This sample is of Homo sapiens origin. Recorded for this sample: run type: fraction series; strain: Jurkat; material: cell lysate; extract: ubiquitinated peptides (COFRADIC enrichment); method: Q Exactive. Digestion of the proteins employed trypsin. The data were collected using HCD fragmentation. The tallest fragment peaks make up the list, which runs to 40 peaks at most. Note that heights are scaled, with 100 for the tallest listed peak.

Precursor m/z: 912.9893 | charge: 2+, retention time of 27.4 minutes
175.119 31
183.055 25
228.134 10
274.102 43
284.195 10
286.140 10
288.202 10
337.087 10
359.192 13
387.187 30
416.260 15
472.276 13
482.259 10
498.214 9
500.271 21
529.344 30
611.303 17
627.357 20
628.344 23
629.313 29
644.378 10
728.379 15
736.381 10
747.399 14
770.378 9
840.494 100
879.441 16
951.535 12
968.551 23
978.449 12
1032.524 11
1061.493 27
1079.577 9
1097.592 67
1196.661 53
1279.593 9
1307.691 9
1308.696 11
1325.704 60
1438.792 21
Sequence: TGDLLEVQ[Deamidated]QPVDLGALR
Confidence: 99%
Formula: C79H133N21O28
Calculated mass: 1823.9629 Da
Precursor mass error: +0.6 ppm
Intensity explained: 75%
Backbone bonds with an ion: 12 of 16
Protein match: 5-oxoprolinase (OPLAH, O14841)
Protein positions: 157-173
Precursor neutral mass: 1823.964 Da
Order taken from the database: T1-D3, P10-V11, G14-A15
Fragment assignments:
ion	m/z
y1+	175.119
y2+	288.202
y4+	416.260
y5+	529.344
y6+	644.378
y8+	840.494
y9+	968.551
y10+	1097.592
y11+	1196.661
y12+	1325.704
y13+	1438.792
b3+	274.102
b4+	387.187
b5+	500.271
b6+	629.313
b7+	728.379
y10-H2O+	1079.577
y12-H2O+	1307.691
b5-H2O+	482.259
b6-H2O+	611.303
b12-NH3+	1279.593
a4+	359.192
a5+	472.276
int(GDL)	286.140
y12-H2O+ isotope	1308.696